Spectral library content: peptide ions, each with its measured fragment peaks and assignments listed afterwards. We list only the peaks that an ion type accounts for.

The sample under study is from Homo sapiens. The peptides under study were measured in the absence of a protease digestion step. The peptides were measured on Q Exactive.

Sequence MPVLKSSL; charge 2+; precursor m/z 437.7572
<peaks>
132.102 (I=14.4) "y1",
169.134 (I=10.8) "internal PV-CO",
197.128 (I=9.6) "internal PV",
201.106 (I=4.0) "a2",
219.135 (I=1.7) "y2",
229.101 (I=2.1) "b2",
242.186 (I=9.3) "internal LK",
310.212 (I=6.9) "internal PVL",
328.169 (I=4.6) "b3",
428.286 (I=1.7) "internal VLKS",
434.261 (I=15.4) "y4",
525.340 (I=4.4) "internal PVLKS",
529.337 (I=3.0) "y5-H2O",
547.345 (I=31.9) "y5",
612.376 (I=4.2) "internal PVLKSS",
646.416 (I=20.1) "y6",
725.452 (I=4.8) "y7-H2O",
743.466 (I=100.0) "y7",
874.509 (I=27.0) "parent"
</peaks>
Reliability: 99%

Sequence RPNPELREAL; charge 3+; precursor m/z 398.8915
<peaks>
132.102 (I=14.9) "y1",
199.108 (I=6.1) "internal PE-CO",
203.140 (I=2.1) "y2",
212.103 (I=3.4) "internal PN",
227.104 (I=4.7) "internal PE",
254.161 (I=58.8) "b2",
340.210 (I=3.9) "a3",
350.194 (I=3.8) "b3-H2O",
351.177 (I=22.9) "b3-NH3",
368.204 (I=82.6) "b3",
470.274 (I=3.9) "y4-H2O",
488.286 (I=19.6) "y4",
594.296 (I=14.8) "b5",
601.367 (I=100.0) "y5",
712.400 (I=30.2) "y6-H2O",
730.409 (I=27.1) "y6",
809.451 (I=17.0) "y7-H2O",
827.466 (I=34.3) "y7",
863.483 (I=6.7) "b7",
964.532 (I=19.7) "a8",
992.527 (I=41.7) "b8",
1035.571 (I=44.7) "a9",
1046.536 (I=11.5) "b9-NH3",
1063.566 (I=34.2) "b9"
</peaks>
Reliability: 99%

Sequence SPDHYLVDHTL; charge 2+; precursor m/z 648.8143
<peaks>
132.102 (I=8.0) "y1",
157.097 (I=14.3) "a2",
185.093 (I=11.5) "b2",
233.150 (I=16.2) "y2",
253.093 (I=12.2) "internal DH",
282.109 (I=9.7) "b3-H2O",
300.119 (I=10.6) "b3",
352.200 (I=15.7) "y3-H2O",
370.210 (I=9.2) "y3",
409.183 (I=11.4) "a4",
437.179 (I=21.5) "b4",
467.227 (I=9.0) "y4-H2O",
485.236 (I=13.1) "y4",
499.263 (I=16.2) "y8++",
556.775 (I=8.0) "y9++",
566.298 (I=17.7) "y5-H2O",
572.248 (I=10.5) "a5",
583.261 (I=31.9) "b10++",
584.307 (I=12.6) "y5",
600.241 (I=20.2) "b5",
605.307 (I=11.4) "y10++",
679.373 (I=8.6) "y6-H2O",
697.389 (I=11.9) "y6",
713.328 (I=18.9) "b6",
812.399 (I=24.5) "b7",
842.439 (I=22.9) "y7-H2O",
860.453 (I=25.2) "y7",
927.420 (I=97.7) "b8",
979.509 (I=48.1) "y8-H2O",
997.513 (I=10.8) "y8",
1064.480 (I=100.0) "b9",
1094.532 (I=21.3) "y9-H2O",
1112.542 (I=9.3) "y9",
1147.530 (I=36.8) "b10-H2O",
1191.581 (I=24.2) "y10-H2O"
</peaks>
Reliability: 99%

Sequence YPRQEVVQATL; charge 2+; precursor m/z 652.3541
<peaks>
132.102 (I=14.3) "y1",
136.076 (I=13.7) "Imm-Y",
145.097 (I=3.6) "internal AT-CO",
173.092 (I=11.8) "internal AT",
200.103 (I=6.3) "internal QA",
215.139 (I=4.6) "y2-H2O",
228.134 (I=10.0) "internal VQ",
233.150 (I=29.3) "y2",
286.176 (I=8.9) "y3-H2O",
299.172 (I=3.9) "internal VQA",
414.234 (I=8.0) "y4-H2O",
432.243 (I=3.3) "y4",
491.761 (I=3.6) "b8-H2O++",
577.803 (I=3.9) "b10-H2O++",
610.328 (I=5.9) "internal PRQEV",
674.327 (I=20.4) "b5",
709.395 (I=5.6) "internal PRQEVV",
745.396 (I=5.1) "a6",
773.393 (I=64.6) "b6",
844.464 (I=24.0) "a7",
855.429 (I=3.8) "b7-NH3",
869.478 (I=16.4) "y8-H2O",
872.460 (I=100.0) "b7",
983.487 (I=9.4) "b8-NH3",
1000.520 (I=89.8) "b8",
1043.563 (I=32.9) "a9",
1054.541 (I=10.8) "b9-NH3",
1071.558 (I=59.4) "b9"
</peaks>
Reliability: 99%